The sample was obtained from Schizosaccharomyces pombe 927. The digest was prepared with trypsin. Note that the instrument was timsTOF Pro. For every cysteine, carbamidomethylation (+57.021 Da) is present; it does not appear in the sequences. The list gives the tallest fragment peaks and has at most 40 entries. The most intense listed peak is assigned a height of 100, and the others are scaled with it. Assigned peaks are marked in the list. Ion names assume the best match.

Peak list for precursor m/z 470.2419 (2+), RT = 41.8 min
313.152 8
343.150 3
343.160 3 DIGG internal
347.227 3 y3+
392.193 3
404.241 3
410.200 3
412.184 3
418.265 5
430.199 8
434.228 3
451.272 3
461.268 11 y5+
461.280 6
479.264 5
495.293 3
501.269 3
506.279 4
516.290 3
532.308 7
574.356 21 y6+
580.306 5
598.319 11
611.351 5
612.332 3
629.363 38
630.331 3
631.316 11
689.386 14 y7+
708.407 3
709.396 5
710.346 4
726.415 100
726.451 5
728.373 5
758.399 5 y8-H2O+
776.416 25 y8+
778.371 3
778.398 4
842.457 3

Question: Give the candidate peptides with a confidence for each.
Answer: YSDIGGLSK (high)
Probably mixed in: TLPPNTLGK, 2+, precursor 470.78. Ions: 418.265 [y4+], 532.308 [y5+], 629.363 [y6+], 726.415 [y7+]